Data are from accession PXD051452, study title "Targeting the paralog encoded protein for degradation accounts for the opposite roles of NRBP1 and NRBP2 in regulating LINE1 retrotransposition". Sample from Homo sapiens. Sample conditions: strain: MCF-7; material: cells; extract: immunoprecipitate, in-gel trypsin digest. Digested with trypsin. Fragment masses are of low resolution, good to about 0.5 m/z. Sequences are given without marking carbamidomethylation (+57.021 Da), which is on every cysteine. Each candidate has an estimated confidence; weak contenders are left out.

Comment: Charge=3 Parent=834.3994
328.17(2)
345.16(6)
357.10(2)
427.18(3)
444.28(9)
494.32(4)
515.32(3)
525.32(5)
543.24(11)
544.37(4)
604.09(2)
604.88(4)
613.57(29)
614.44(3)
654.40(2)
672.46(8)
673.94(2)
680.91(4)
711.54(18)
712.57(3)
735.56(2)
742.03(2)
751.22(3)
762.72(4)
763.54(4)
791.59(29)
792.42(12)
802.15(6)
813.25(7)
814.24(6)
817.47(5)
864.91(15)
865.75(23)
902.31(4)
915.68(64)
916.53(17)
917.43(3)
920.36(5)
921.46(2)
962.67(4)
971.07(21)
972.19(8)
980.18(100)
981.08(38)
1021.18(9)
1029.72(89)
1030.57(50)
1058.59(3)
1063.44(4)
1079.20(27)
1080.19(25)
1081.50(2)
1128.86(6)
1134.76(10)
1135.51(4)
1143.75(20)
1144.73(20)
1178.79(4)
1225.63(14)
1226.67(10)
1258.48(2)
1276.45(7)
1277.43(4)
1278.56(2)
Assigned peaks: 1225.63 (y12), 711.54 (y14++ +PV), 791.59 (y15++ +C), 864.91 (y16++ +M[+15.9949]), 980.18 (y18++ +ET), 1029.72 (y19++ +V), 1079.20 (y20++ +V), 1143.75 (y21++ +E), 345.16 (b3 +SQE), 444.28 (b4 +V), 543.24 (b5 +V), 672.46 (b6 +E), 920.36 (b8 +TM[+15.9949]), 971.07 (y18-H2O++), 1134.76 (y21-H2O++), 328.17 (b3-NH3), 525.32 (b5-H2O), 613.57 (y12++ or y5), 915.68 (y17++ or y8), 544.37 (b5 iso1), 921.46 (b8 iso1), 1226.67 (y12 iso1)
Putative peptide: SQEVVETM[+15.9949]CPVPAAATSNVHMVK
Reliability: almost certain
Chemical formula: C104H173N29O36S3 | Theoretical neutral mass: 2500.1760 Da | Intensity explained: 61% | Source protein: KN motif and ankyrin repeat domain-containing protein 2 (KANK2, Q63ZY3) | Stretches of unproven order: S1-Q2, P10-V11, P12-K23